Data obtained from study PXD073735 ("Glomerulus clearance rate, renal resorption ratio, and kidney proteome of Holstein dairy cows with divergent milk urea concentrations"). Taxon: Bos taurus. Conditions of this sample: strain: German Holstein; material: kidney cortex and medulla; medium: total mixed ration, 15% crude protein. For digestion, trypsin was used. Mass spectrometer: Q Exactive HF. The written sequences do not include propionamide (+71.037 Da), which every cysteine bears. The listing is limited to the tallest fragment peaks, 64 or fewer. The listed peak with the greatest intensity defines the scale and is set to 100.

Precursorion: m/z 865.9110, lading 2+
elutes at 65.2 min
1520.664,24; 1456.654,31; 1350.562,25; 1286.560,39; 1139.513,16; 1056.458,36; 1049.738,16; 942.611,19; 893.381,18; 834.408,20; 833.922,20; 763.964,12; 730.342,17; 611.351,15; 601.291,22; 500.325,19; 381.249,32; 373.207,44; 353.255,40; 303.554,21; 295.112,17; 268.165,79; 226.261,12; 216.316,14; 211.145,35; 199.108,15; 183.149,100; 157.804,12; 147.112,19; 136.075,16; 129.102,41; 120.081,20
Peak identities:
  120.08 immonium F
  129.10 y1-H2O
  136.08 immonium Y
  147.11 y1
  183.15 a2
  211.15 b2
  268.17 b3
  295.11 internal FM(+15.99)
  353.26 a4
  373.21 y3
  381.25 b4
  601.29 y5
  611.35 b6-CH4SO
  730.34 y6
  1056.46 y8
  1286.56 y10-CH4SO
  1350.56 y10
  1520.66 y12
Candidate: PIGLFM(+15.99)YYENNPEK (prob. 99%)
Modifications: oxidation on M6
Chemical formula: C80H115N17O24S
Calculated monoisotopic mass: 1729.8022 Da
Precursor mass error: +3.1 ppm
Share of listed intensity explained: 72%
Bonds covered: 8 of 13
Observed mass: 1729.807 Da